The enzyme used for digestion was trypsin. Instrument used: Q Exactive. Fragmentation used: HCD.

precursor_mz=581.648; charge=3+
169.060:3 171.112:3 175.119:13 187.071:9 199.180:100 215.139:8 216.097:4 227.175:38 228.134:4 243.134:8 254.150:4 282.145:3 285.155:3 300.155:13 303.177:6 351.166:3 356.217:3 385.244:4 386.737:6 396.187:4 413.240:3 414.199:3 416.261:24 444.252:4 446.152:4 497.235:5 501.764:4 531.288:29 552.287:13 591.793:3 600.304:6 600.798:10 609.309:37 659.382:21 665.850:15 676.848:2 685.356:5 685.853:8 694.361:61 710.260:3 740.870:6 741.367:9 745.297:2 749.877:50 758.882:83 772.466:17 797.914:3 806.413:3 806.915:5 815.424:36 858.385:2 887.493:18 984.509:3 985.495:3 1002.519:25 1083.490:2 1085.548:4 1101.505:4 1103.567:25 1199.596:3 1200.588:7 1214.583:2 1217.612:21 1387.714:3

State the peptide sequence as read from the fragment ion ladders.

The 3+ precursor ion, m/z 581.648, has neutral mass 1741.922 Da.

The y-ion series, read from the C-terminus, with a start of 19.018 (water plus a proton):
y1 175.119: +156.101 = R
y2 303.177: +128.058 = Q
y3 416.261: +113.084 = L/I
y4 531.288: +115.027 = D
y5 659.382: +128.094 = K
y6 772.466: +113.084 = L/I
y7 887.493: +115.027 = D
y8 1002.519: +115.026 = D
y9 1103.567: +101.048 = T
y10 1217.612: +114.045 = N
y12 1387.714: +170.102 = a gap that could be A + V, or G + L/I
From the final y ion to the full peptide (MH+): 355.22 = a gap of unknown composition

Stepping through the b ions from the N-terminus, beginning from a proton (1.007):
b2 227.175: +226.168 = tentatively L/I + L/I
b3 356.217: +129.042 = E
b4 413.240: +57.023 = G

Between the cleavages of b 413.240 and y 1217.612, by the precursor mass: 113.08 = L/I

Reading, N- to C-terminus: [gap 226.168]EGLNTDDLKDLQR (unresolved stretches are given as masses). Read L as L or I.

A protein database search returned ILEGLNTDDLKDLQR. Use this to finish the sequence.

IL weighs 226.168, for the gap of 226.168.
The peptide's calculated mass is 1741.921 Da.

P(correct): 99%
Identified fragments:
y1 175.12
y2 303.18
y3 416.26
y4 531.29
y5 659.38
y6 772.47
y6(2+) 386.74
y7 887.49
y7(2+) 444.25
y8 1002.52
y8(2+) 501.76
y9 1103.57
y9(2+) 552.29
y10 1217.61
y10(2+) 609.31
y11(2+) 665.85
y12 1387.71
y12(2+) 694.36
y13(2+) 758.88
y14(2+) 815.42
b2 227.18
b3 356.22
b4 413.24
y8-H2O 984.51
y8-NH3 985.50
y9-H2O 1085.55
y10-H2O 1199.60
y10-NH3 1200.59
y10-H2O(2+) 600.30
y10-NH3(2+) 600.80
y12-H2O(2+) 685.36
y12-NH3(2+) 685.85
y13-H2O(2+) 749.88
y14-H2O(2+) 806.41
y14-NH3(2+) 806.92
a2 199.18
a4 385.24
internal-EG-H2O 169.06
internal-GL 171.11
internal-EG 187.07
internal-LE-CO 215.14
internal-NT 216.10
internal-LN 228.13
internal-LE 243.13
internal-LEG-H2O 282.15
internal-GLN 285.16
internal-LEG 300.16
internal-EGLN 414.20
internal-NTDD 446.15